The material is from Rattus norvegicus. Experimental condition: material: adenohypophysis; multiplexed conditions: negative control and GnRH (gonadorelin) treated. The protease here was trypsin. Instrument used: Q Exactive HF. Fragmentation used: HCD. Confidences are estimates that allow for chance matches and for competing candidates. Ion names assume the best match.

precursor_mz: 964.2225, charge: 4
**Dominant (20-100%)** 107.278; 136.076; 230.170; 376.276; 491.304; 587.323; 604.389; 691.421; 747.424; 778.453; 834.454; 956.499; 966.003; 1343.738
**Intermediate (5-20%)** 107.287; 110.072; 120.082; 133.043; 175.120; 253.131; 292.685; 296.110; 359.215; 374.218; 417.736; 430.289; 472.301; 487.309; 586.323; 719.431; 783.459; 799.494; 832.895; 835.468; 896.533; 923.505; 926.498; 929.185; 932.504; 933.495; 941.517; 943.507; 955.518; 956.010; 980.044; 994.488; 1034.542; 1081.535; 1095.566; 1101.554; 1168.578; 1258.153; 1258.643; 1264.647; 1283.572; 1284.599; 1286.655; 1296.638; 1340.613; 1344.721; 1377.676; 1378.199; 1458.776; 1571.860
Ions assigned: y1 +K[TMT6plex] 376.276 | y2 +D 491.304 | y3 +I 604.389 | y4 +S 691.421 | y5 +S 778.453 | y6 +Y 941.517 | y7 +C[Carbamidomethyl] 1101.554 | y9 +LY 1377.676 | y16²⁺ 1095.566 | b2 +[TMT6plex]-SL 430.289 | b3 +G 487.309 | b5 +PY 747.424 | b6 +S 834.454 | b7 +C[Carbamidomethyl] 994.488 | b8 +S 1081.535 | b10 +SN[Deamidated] 1283.572 | b11 +G 1340.613 | y6-H2O 923.505 | y22-H2O²⁺ 1378.199 | a5 719.431 | imm H 110.072 | imm F 120.082 | imm C(cam) 133.043 | imm Y 136.076 | tag ion 230.170
Assignment: [TMT6plex]-SLGPYSC[Carbamidomethyl]SSN[Deamidated]GPNLFFIHGPNLYC[Carbamidomethyl]YSSIDK[TMT6plex] (confidence 0.95)
Modified residues: a TMT 6/10/11-plex tag on the N-terminus, carbamidomethylation on C7, deamidation on N10, carbamidomethylation on C24 and a TMT 6/10/11-plex tag on K30
Elemental formula: C168[13C]8H259N39[15N]2O52S2
Error: +2.0 ppm
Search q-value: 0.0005
Measured neutral mass: 3852.861 Da